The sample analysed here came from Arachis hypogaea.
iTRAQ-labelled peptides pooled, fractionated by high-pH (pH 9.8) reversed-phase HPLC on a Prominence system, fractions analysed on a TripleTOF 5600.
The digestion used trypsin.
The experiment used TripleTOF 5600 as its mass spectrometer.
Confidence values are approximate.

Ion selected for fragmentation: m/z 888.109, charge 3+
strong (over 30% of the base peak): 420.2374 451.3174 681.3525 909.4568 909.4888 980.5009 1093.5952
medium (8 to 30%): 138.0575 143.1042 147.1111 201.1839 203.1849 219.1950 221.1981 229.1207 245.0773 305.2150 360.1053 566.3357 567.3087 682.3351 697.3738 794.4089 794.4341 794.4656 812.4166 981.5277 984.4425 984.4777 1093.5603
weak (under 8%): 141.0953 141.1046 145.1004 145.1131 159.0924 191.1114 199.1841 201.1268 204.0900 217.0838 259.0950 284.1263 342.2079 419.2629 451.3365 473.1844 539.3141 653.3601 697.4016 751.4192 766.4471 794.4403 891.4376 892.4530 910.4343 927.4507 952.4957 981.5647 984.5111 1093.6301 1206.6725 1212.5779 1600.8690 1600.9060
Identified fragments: 451.3174 [y1], 566.3357 [y2], 697.3738 [y3], 812.4166 [y4], 927.4507 [y5], 984.4777 [y6], 1212.5779 [y8], 420.2374 [b1], 567.3087 [b2], 681.3525 [b3], 794.4341 [b4], 909.4568 [b5], 980.5009 [b6], 1093.5952 [b7], 1206.6725 [b8], 794.4089 [y4-H2O], 891.4376 [b5-H2O], 892.4530 [b5-NH3], 539.3141 [a2], 653.3601 [a3], 766.4471 [a4], 217.0838 [int DE-CO], 229.1207 [int ID], 245.0773 [int DE], 360.1053 [int DED], 305.2150 [intact tag]
Possible peptides: {"[iTRAQ8plex]-DFNIDALLDEDLGDDMDK[iTRAQ8plex]": "99%"}
PTMs: an iTRAQ 8-plex tag on the N-terminus and an iTRAQ 8-plex tag on K18
Theoretical neutral mass: 2661.2941 Da
Explained intensity: 63%
Cleavages seen: 15 of 17
Protein match: CRAL-TRIO domain-containing protein (Ahy_A03g015855, A0A445E1M2)
Species: Arachis hypogaea
Stretches of unproven order: D9-E10, D11-L12